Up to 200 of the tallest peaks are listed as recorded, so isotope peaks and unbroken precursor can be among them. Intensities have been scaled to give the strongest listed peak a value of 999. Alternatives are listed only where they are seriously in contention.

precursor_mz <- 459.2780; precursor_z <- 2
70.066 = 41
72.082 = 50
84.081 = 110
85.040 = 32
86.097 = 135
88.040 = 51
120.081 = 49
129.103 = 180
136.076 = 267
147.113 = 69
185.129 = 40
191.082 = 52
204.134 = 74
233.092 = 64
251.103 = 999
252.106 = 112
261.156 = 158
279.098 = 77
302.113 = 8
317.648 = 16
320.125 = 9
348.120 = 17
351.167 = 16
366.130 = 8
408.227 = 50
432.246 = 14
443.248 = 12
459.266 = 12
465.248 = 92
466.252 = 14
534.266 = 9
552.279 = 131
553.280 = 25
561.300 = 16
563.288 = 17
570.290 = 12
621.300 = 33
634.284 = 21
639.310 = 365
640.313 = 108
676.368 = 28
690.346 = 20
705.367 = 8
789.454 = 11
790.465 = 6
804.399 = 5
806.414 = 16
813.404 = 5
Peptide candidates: {"KIIMGLDK": "90%"}
Calculated mass: 916.5416 Da
Error: -0.1 ppm
Intensity explained: 17%
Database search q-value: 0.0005
Species: Mus musculus
Order taken from the database: G5-D7
Peak labels: Imm-K-NH3 at 84.081; Imm-L/I at 86.097; Imm-D at 88.040; y1-H2O at 129.103; y1 at 147.113; y4 at 432.246; y5 at 563.288; y6 at 676.368; y7 at 789.454; y7 isotope at 790.465

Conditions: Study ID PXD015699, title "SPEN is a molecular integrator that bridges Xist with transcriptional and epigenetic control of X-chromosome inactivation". organism=Mus musculus. Nuclear extracts from 50 million cells, sonication and Benzonase digestion, overnight GFP-trap magnetic agarose immunoprecipitation, five washes. Experimental condition: material: nuclear extract; extract: GFP-trap immunoprecipitate. The proteins had been digested by trypsin. Peptides were fragmented with HCD and the spectra were recorded on Q Exactive HF-X.